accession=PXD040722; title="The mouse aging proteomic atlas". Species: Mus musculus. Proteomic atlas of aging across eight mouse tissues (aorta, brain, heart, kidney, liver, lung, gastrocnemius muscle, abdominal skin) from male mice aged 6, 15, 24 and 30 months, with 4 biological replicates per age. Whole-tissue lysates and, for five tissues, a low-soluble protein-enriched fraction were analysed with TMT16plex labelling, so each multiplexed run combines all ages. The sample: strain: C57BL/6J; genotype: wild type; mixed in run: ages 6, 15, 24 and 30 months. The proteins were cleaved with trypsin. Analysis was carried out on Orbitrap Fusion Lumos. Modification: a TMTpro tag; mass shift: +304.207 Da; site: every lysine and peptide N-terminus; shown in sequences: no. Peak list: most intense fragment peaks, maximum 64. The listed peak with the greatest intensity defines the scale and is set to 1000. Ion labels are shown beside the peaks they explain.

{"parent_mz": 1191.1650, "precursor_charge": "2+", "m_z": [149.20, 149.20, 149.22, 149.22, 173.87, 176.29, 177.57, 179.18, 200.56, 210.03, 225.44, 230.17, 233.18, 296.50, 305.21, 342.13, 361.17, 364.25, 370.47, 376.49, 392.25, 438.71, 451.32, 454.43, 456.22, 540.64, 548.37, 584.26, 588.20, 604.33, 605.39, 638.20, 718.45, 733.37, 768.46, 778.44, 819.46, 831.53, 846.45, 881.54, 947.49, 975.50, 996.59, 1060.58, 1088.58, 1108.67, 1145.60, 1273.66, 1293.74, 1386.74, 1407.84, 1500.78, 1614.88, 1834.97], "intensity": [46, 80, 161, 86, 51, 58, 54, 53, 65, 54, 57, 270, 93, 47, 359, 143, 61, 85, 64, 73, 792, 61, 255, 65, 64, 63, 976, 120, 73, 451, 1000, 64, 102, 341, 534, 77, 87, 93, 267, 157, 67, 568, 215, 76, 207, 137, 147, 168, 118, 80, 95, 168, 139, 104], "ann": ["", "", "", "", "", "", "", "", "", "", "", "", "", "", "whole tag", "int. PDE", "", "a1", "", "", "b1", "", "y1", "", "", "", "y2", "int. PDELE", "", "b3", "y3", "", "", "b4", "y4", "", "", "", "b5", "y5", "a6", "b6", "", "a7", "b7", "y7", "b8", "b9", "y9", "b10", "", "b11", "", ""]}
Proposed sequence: SPDELELGQLNIYGPK 99%
Mods: only the fixed ones
Molecular formula: C95[13C]14H175N21[15N]4O33
Calculated monoisotopic mass: 2380.3135 Da
Precursor error: +0.8 ppm
Explained intensity: 73%
Species: Mus musculus
Observed mass: 2380.315 Da